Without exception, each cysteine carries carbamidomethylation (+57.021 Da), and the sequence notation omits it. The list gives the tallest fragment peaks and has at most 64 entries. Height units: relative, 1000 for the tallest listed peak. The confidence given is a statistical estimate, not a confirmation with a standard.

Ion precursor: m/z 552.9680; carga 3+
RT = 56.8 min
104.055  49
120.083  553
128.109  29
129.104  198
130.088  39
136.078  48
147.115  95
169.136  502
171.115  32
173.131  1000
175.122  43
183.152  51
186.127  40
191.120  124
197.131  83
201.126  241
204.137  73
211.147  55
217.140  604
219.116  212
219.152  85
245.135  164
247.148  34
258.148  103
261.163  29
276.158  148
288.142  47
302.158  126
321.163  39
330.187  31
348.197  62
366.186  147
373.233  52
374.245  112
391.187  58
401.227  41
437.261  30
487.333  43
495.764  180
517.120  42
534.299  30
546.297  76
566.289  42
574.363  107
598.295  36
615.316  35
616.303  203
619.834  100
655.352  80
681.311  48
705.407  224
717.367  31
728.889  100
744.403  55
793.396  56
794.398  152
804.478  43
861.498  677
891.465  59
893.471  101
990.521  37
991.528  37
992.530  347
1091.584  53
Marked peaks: 147.115 (y(1)); 276.158 (y(2)); 391.187 (y(3)); 616.303 (y(5)); 744.403 (y(6)); 891.465 (y(7)); 992.530 (y(8)); 1091.584 (y(9)); 546.297 (y(9)^2); 619.834 (y(10)^2); 655.352 (y(11)^2); 728.889 (y(12)^2); 201.126 (b(2)); 348.197 (b(3)); 129.104 (y(1)-18); 130.088 (y(1)-17); 258.148 (y(2)-18); 598.295 (y(5)-18); 330.187 (b(3)-18); 401.227 (b(4)-18); 173.131 (a(2)); 366.186 (int FAF); 120.083 (F immonium)
Plausible peptides:
* SLFAFVTFKPQN(+0.98)EK (prob. 99%)
Mods: deamidation on N12; Molecular formula: C79H117N17O22; Bonds covered: 11 of 13; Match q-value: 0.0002; Order not shown by the fragments: S1-L2, P10-Q11

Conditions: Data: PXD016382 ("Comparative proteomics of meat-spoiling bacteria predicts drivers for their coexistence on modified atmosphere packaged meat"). Experimental condition: material: bacterial cells; medium: meat simulation medium; time: exponential growth phase. The digestion used trypsin. Mass spectrometer Q Exactive HF-X, fragmentation HCD.